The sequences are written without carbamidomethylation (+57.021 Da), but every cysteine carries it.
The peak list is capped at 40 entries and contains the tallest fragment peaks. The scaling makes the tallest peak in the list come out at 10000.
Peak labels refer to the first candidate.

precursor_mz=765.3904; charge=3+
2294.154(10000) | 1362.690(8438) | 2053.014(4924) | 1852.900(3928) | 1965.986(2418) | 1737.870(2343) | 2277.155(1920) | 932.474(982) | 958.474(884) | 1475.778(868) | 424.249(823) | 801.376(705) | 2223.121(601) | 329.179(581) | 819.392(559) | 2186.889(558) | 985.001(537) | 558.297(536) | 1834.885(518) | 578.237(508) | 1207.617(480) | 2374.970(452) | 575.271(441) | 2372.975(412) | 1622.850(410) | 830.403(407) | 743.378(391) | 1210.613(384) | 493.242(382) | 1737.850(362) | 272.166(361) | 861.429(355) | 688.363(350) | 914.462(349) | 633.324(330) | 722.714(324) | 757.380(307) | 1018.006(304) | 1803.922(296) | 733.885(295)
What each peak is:
329.179,b4
493.242,y5
633.324,y12²⁺
743.378,y7
801.376,b8-H2O
819.392,b8
914.462,b9-H2O
932.474,b9
958.474,y9
1018.006,y19-H2O²⁺
1362.690,y13
1475.778,y14
1622.850,y15
1737.870,y16
1834.885,y17-H2O
1852.900,y17
1965.986,y18
2053.014,y19
2223.121,y21
2294.154,parent
Best candidate: AGLSLDDFIPGHLQSHIGSSSR [high]
Elemental formula: C99H156N30O33
Calculated mass: 2293.1451 Da
Share of listed intensity explained: 80%
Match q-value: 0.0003
From protein: Vinexin (SORBS3, O60504)
Position in protein: 10-31

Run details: The sample was taken from Homo sapiens. The proteins had been digested by trypsin. Instrument | timsTOF Pro. These are deconvoluted peaks, so an ion of higher charge, the precursor included, can appear at its 1+ m/z.